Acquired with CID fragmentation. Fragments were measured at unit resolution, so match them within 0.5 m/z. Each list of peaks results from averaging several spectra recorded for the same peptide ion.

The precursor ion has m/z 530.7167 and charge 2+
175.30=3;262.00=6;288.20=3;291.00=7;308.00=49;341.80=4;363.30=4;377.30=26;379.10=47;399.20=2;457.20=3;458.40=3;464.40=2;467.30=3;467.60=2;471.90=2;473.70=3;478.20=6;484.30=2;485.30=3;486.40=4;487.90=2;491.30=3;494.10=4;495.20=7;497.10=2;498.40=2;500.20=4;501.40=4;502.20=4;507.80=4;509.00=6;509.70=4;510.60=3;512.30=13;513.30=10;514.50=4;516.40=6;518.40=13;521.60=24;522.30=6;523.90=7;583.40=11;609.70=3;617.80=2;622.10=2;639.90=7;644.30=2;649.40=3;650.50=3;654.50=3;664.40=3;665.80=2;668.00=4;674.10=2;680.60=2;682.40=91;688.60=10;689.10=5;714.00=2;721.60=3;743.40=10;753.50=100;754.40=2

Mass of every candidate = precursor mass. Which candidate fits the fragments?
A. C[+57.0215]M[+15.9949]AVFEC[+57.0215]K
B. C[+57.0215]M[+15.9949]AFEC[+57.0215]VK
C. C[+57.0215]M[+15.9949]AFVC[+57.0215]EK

Choose A, C[+57.0215]M[+15.9949]AVFEC[+57.0215]K. b and y ions matched in the spectrum: 8 for A, 6 for B and 6 for C.

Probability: 90%
Peak annotations: 583.40 y4, 682.40 y5, 753.50 y6, 377.30 y6++, 308.00 b2, 379.10 b3, 478.20 b4, 664.40 y5-H2O, 521.60 p-H2O++